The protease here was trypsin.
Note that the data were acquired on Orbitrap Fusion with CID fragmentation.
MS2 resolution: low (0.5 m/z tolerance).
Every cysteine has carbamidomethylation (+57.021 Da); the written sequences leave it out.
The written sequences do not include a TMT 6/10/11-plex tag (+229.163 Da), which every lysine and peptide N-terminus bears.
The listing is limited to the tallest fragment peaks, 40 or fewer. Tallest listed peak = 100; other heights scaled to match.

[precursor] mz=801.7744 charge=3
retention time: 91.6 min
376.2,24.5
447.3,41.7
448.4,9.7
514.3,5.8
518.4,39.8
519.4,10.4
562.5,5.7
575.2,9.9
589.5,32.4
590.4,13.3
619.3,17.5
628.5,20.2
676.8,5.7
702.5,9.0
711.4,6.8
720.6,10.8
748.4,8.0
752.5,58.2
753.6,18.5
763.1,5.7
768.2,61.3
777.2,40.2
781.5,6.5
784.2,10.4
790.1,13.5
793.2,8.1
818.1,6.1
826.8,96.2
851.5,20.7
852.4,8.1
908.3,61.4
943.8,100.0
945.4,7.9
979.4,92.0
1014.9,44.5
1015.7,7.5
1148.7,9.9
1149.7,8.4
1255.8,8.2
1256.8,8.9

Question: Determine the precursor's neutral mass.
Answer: 2402.301 Da, where the mass equals 3 times (m/z − 1.00728).

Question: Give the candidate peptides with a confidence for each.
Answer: FHPQEATTNPSLVYAAAK (near certain, 99%)

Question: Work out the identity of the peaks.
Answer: 376.2 y1, 447.3 y2, 518.4 y3, 589.5 y4, 752.5 y5, 1148.7 y9, 575.2 y9++, 945.4 y16++, 514.3 b2, 1255.8 b9, 628.5 b9++, 676.8 b10++, 720.6 b11++, 777.2 b12++, 826.8 b13++, 908.3 b14++, 943.8 b15++, 979.4 b16++, 1014.9 b17++, 619.3 b9-H2O++, 768.2 y13++ or b12-H2O++, 851.5 y6 or b5-NH3, 448.4 y2 M+1, 519.4 y3 M+1, 590.4 y4 M+1, 753.6 y5 M+1, 1149.7 y9 M+1

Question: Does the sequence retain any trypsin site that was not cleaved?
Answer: Count: 0.